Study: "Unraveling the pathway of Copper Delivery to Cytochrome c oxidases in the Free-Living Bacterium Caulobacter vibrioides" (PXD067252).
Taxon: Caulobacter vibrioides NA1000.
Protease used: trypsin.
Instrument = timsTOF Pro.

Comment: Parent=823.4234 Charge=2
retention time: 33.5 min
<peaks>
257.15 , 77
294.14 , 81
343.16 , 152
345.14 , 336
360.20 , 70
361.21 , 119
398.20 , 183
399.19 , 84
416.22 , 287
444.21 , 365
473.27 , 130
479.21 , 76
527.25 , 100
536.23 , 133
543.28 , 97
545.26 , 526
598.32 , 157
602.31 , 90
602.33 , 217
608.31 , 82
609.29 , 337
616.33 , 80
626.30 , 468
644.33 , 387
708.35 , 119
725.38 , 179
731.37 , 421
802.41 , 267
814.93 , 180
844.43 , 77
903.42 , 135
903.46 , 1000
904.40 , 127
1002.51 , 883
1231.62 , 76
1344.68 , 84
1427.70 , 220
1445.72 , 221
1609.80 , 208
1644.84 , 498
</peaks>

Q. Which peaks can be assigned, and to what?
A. 360.20 y4 | 602.33 y6 | 731.37 y7 | 802.41 y8 | 903.46 y9 | 1002.51 y10 | 1344.68 y13 | 1445.72 y14 | 416.22 b4 | 545.26 b5 | 644.33 b6 | 844.43 b8 | 1427.70 y14-H2O | 398.20 b4-H2O | 399.19 b4-NH3 | 527.25 b5-H2O | 626.30 b6-H2O | 725.38 b7-H2O | 345.14 int. TNE

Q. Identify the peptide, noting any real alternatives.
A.
1. TVTNEVVTAEELGGAR (confidence 0.99)

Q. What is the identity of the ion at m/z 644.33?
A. At m/z 644.33 the ion is b6, which denotes the first 6 residues (TVTNEV), charge 1+.